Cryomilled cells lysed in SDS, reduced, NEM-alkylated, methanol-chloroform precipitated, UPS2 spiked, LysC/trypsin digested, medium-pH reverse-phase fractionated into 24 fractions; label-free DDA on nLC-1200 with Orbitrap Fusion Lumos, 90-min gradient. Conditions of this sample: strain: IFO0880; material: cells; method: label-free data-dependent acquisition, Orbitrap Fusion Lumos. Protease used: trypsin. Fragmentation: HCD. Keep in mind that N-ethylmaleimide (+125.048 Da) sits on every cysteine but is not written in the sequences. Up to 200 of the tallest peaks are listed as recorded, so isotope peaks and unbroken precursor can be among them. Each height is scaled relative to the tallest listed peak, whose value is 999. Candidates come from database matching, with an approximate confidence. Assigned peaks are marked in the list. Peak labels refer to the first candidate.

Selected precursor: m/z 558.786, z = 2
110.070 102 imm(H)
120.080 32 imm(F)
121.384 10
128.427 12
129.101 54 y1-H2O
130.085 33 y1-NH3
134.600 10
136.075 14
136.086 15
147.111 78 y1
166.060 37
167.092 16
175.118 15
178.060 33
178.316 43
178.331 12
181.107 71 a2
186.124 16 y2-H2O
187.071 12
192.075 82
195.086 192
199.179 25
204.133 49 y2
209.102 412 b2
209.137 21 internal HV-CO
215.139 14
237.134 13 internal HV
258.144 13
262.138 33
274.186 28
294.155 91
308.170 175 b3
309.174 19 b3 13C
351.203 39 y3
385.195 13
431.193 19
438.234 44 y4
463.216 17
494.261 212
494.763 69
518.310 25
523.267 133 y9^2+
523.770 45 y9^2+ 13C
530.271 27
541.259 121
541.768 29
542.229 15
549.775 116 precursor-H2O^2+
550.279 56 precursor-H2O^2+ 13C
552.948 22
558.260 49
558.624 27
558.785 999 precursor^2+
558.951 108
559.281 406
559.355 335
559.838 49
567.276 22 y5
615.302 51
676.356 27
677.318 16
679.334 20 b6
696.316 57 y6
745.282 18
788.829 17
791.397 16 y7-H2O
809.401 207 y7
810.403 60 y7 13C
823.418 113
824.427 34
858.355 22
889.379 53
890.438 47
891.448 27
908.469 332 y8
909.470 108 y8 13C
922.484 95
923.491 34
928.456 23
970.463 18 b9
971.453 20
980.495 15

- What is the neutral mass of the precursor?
  A neutral mass of 1115.557 Da follows from (m/z − 1.00728) × 2.

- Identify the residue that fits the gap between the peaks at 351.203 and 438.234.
  Taking the difference yields 87.031, in agreement with serine (S), residue mass 87.032.

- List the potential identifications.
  {"AHVLEESFGK": "firm"}

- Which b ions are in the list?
  b2, b3, b6 and b9.

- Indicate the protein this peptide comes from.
  Amino-acid acetyltransferase, mitochondrial (FGENESH: predicted gene_8.498, A0A0K3CJG3, Rhodotorula toruloides), residues 496 to 505 (other genes whose proteins hold it: 3).

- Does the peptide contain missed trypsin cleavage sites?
  Missed cleavages: none.

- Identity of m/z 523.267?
  The peak at m/z 523.267 is y9^2+: the last 9 residues (HVLEESFGK), charge 2+.